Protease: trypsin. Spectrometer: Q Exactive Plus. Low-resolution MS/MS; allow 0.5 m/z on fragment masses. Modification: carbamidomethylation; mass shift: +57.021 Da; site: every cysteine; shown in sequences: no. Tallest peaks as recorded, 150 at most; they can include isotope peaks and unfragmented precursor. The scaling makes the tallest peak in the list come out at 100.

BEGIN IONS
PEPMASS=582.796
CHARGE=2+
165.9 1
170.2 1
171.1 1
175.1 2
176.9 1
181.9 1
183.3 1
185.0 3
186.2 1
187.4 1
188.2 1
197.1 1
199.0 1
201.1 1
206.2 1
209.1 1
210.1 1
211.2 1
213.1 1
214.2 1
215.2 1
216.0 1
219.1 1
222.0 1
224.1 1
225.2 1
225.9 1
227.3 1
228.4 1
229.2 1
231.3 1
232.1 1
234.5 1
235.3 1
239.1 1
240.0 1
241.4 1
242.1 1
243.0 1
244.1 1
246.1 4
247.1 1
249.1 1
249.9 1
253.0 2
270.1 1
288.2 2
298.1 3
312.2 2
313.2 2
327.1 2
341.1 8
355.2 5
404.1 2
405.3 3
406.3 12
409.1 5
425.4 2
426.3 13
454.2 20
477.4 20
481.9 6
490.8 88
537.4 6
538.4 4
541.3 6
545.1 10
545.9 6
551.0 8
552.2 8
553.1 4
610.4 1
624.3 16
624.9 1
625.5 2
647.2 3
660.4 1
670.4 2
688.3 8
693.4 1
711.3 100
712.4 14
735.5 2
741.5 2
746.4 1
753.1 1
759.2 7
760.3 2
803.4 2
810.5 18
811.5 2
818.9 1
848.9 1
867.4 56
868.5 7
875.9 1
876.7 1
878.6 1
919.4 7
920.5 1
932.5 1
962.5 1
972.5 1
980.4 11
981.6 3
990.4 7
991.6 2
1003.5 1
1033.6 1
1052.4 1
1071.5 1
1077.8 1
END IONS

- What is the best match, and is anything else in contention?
  1. AILGVSM[+15.9949]ACAR	secure, 99%

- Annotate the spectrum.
  - 175.1: y1 +R
- 246.1: y2 +A
- 477.4: y4 +AC
- 624.3: y5 +M[+15.9949]
- 711.3: y6 +S
- 810.5: y7 +V
- 867.4: y8 +G
- 980.4: y9 +L
- 490.8: y9++
- 185.0: b2 +AI
- 298.1: b3 +L
- 355.2: b4 +G
- 454.2: b5 +V
- 541.3: b6 +S
- 688.3: b7 +M[+15.9949]
- 919.4: b9 +AC
- 990.4: b10 +A
- 426.3: a5
- 712.4: y6 13C
- 811.5: y7 13C
- 868.5: y8 13C
- 920.5: b9 13C
- 981.6: y9 13C
- 991.6: b10 13C